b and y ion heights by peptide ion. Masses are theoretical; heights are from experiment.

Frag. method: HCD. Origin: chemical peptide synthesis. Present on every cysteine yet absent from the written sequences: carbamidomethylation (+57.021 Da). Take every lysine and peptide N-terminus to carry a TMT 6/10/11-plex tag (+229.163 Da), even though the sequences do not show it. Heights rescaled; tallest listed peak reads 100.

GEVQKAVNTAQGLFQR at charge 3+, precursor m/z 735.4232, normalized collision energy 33
BEGIN PEAKS
175.119;62 (y1)
450.246;15 (y3)
500.813;46 (b5²⁺)
515.303;15 (b3)
536.332;100 (b6²⁺)
585.866;92 (b7²⁺)
620.352;23 (y5)
642.887;54 (b8²⁺)
693.411;38 (b9²⁺)
728.930;62 (b10²⁺)
748.410;15 (y6)
781.454;15 (y12²⁺)
792.959;38 (b11²⁺)
819.447;23 (y7)
821.470;77 (b12²⁺)
845.484;15 (y13²⁺)
878.012;46 (b13²⁺)
895.018;15 (y14²⁺)
920.495;15 (y8)
951.546;15 (b14²⁺)
1015.575;23 (b15²⁺)
1034.538;38 (y9)
1133.606;15 (y10)
1204.643;15 (y11)
END PEAKS

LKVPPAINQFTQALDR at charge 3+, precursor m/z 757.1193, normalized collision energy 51
BEGIN PEAKS
175.119;76 (y1)
202.119;1 (y3²⁺)
290.146;8 (y2)
343.254;60 (b1)
350.760;100 (b2²⁺)
400.294;90 (b3²⁺)
403.230;6 (y3)
448.820;13 (b4²⁺)
474.267;11 (y4)
497.347;2 (b5²⁺)
532.865;20 (b6²⁺)
589.407;3 (b7²⁺)
602.326;6 (y5)
603.317;2 (y10²⁺)
646.429;2 (b8²⁺)
700.512;54 (b2)
703.373;10 (y6)
799.581;19 (b3)
850.442;8 (y7)
978.500;3 (y8)
1064.723;1 (b6)
1092.543;5 (y9)
1205.627;1 (y10)
1276.664;2 (y11)
1373.717;2 (y12)
1470.770;2 (y13)
END PEAKS

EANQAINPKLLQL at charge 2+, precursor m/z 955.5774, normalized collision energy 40
BEGIN PEAKS
132.102;3 (y1)
359.213;89 (b1)
430.250;39 (b2)
544.293;49 (b3)
672.351;79 (b4)
712.917;37 (b9²⁺)
743.389;100 (b5)
769.459;14 (b10²⁺)
826.001;3 (b11²⁺)
843.586;4 (y5)
856.473;43 (b6)
940.639;28 (y6)
970.516;45 (b7)
1054.682;5 (y7)
1067.568;4 (b8)
END PEAKS